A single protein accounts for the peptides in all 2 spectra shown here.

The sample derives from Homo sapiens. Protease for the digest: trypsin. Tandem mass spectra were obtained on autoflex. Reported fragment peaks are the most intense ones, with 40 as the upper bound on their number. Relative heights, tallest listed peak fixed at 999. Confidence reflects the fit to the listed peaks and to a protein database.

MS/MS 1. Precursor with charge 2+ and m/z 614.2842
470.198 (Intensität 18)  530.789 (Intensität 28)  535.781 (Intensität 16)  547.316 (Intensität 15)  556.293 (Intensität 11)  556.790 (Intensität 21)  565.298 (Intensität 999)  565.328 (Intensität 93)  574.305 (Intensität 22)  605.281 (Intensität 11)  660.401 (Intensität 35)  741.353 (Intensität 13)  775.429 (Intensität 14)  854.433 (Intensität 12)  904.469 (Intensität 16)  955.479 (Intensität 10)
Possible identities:
  S(ph)REDLSALTR: high
Peaks accounted for:
470.198 (Intensität 18) [b4-H3PO4]  530.789 (Intensität 28) [y9^2]  535.781 (Intensität 16) [unassigned]  547.316 (Intensität 15) [y5]  556.293 (Intensität 11) [unassigned]  556.790 (Intensität 21) [unassigned]  565.298 (Intensität 999) [precursor-H3PO4^2]  565.328 (Intensität 93) [unassigned]  574.305 (Intensität 22) [unassigned]  605.281 (Intensität 11) [precursor-H2O^2]  660.401 (Intensität 35) [y6]  741.353 (Intensität 13) [b7-H3PO4]  775.429 (Intensität 14) [y7]  854.433 (Intensität 12) [b8-H3PO4]  904.469 (Intensität 16) [y8]  955.479 (Intensität 10) [b9-H3PO4]

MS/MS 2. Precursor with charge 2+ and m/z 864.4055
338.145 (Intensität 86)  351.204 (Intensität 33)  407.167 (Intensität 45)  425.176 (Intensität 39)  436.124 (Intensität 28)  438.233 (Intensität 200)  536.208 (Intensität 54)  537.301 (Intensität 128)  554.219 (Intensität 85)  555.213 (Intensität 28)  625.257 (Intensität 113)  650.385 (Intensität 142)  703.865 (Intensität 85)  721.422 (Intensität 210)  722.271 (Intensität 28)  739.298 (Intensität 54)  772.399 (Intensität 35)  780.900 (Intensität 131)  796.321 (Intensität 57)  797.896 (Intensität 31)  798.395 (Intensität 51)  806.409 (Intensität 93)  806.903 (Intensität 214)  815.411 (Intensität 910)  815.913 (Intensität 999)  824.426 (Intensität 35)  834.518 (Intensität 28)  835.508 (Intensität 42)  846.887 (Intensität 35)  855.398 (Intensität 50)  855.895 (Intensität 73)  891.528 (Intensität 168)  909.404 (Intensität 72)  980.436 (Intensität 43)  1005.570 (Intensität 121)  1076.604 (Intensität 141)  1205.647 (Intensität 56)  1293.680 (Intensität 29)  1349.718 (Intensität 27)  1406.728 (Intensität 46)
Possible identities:
  S(ph)PGGGSEANGLALVSGFK: high
Peaks accounted for:
338.145 (Intensität 86) [b5-H3PO4]  351.204 (Intensität 33) [y3]  407.167 (Intensität 45) [unassigned]  425.176 (Intensität 39) [b6-H3PO4]  436.124 (Intensität 28) [b5]  438.233 (Intensität 200) [y4]  536.208 (Intensität 54) [unassigned]  537.301 (Intensität 128) [y5]  554.219 (Intensität 85) [b7-H3PO4]  555.213 (Intensität 28) [unassigned]  625.257 (Intensität 113) [b8-H3PO4]  650.385 (Intensität 142) [y6]  703.865 (Intensität 85) [y15^2]  721.422 (Intensität 210) [y7]  722.271 (Intensität 28) [unassigned]  739.298 (Intensität 54) [b9-H3PO4]  772.399 (Intensität 35) [y17-NH3^2]  780.900 (Intensität 131) [y17^2]  796.321 (Intensität 57) [b10-H3PO4]  797.896 (Intensität 31) [unassigned]  798.395 (Intensität 51) [unassigned]  806.409 (Intensität 93) [unassigned]  806.903 (Intensität 214) [unassigned]  815.411 (Intensität 910) [precursor-H3PO4^2]  815.913 (Intensität 999) [precursor-H3PO4^2 13C]  824.426 (Intensität 35) [unassigned]  834.518 (Intensität 28) [unassigned]  835.508 (Intensität 42) [unassigned]  846.887 (Intensität 35) [unassigned]  855.398 (Intensität 50) [precursor-H2O^2]  855.895 (Intensität 73) [precursor-NH3^2]  891.528 (Intensität 168) [y9]  909.404 (Intensität 72) [b11-H3PO4]  980.436 (Intensität 43) [b12-H3PO4]  1005.570 (Intensität 121) [y10]  1076.604 (Intensität 141) [y11]  1205.647 (Intensität 56) [y12]  1293.680 (Intensität 29) [unassigned]  1349.718 (Intensität 27) [y14]  1406.728 (Intensität 46) [y15]

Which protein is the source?
Tight junction protein ZO-3 (TJP3, O95049).

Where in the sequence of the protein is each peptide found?
SPGGGSEANGLALVSGFK (164-181), SREDLSALTR (591-600).

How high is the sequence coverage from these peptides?
3% (28 of 919 residues).